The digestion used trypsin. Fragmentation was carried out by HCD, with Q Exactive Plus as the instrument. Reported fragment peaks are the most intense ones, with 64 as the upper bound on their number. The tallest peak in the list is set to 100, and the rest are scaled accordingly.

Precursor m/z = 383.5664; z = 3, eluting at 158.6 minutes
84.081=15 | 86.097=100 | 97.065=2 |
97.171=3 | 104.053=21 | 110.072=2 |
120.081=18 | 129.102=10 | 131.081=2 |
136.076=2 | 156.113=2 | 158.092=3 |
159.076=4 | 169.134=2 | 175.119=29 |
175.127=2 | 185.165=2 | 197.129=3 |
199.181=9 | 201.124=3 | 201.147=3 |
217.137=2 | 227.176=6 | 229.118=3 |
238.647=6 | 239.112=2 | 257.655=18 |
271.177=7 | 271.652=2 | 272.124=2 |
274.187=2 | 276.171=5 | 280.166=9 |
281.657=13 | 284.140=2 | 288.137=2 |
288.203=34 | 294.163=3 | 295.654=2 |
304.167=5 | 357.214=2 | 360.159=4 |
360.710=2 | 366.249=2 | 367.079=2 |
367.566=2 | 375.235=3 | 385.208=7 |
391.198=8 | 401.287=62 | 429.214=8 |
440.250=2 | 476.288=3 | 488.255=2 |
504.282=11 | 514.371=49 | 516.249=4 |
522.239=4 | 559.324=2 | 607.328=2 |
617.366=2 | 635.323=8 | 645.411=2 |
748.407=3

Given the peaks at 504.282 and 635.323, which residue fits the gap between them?
Gap: 131.041 | Match: methionine (M) | Residue mass: 131.040

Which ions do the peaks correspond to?
86.097 -> immonium L/I, 401.287 -> y_3, 514.371 -> y_4, 288.203 -> y_2, 175.119 -> y_1, 104.053 -> immonium M, 120.081 -> immonium F, 84.081 -> immonium K-NH3, 504.282 -> b_4, 199.181 -> int LL-CO, 635.323 -> b_5, 391.198 -> b_3, 271.177 -> y_2-NH3, 227.176 -> int LL, 276.171 -> b_2, 360.159 -> int DIM, 201.124 -> int DI-CO, 201.147 -> y_3 2+, 476.288 -> a_4, 748.407 -> b_6, 158.092 -> y_1-NH3, 229.118 -> int DI, 607.328 -> a_5, 488.255 -> int KDIM, 645.411 -> y_5, 357.214 -> int KDI

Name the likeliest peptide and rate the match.
FKDIMLLIR
Reliability: almost certain

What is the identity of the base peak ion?
The peak at m/z 86.097 is assigned to immonium L/I, which represents the immonium ion of leucine or isoleucine.

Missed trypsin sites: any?
1 missed: after K2.